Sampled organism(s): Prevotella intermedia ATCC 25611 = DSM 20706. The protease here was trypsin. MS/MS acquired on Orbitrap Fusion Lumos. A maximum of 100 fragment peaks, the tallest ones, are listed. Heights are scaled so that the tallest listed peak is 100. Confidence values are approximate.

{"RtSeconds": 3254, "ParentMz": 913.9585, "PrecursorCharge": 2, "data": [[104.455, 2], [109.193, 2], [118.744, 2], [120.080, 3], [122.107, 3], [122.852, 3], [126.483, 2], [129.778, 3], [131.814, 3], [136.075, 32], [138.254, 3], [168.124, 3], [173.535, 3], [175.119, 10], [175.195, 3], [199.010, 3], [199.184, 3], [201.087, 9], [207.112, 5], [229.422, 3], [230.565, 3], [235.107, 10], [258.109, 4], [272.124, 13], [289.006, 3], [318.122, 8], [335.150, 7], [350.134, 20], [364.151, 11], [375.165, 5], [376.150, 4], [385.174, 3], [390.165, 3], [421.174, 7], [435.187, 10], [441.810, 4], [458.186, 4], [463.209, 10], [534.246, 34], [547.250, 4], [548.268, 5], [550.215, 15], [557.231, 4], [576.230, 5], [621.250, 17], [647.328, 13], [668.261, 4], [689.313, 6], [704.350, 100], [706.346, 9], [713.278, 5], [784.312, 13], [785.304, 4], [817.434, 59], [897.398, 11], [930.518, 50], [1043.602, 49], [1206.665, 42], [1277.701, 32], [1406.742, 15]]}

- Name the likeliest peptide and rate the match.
  * ADYAEAYLILGIAQC[Carbamidomethyl]R (prob. 0.99)

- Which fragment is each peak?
  175.119 = y1+ | 335.150 = y2+ | 463.209 = y3+ | 534.246 = y4+ | 647.328 = y5+ | 704.350 = y6+ | 817.434 = y7+ | 930.518 = y8+ | 1043.602 = y9+ | 1206.665 = y10+ | 1277.701 = y11+ | 1406.742 = y12+ | 350.134 = b3+ | 421.174 = b4+ | 550.215 = b5+ | 621.250 = b6+ | 784.312 = b7+ | 897.398 = b8+ | 318.122 = y2-NH3+ | 201.087 = int AE | 207.112 = int YA-CO | 235.107 = int YA | 272.124 = int AEA | 364.151 = int YAE | 435.187 = int YAEA | 136.075 = imm(Y)

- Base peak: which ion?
  The peak at m/z 704.350 comes from y6+, that is, the last 6 residues (GIAQCR), charge 1+.

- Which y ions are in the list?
  y1, y2, y3, y4, y5, y6, y7, y8, y9, y10, y11 and y12.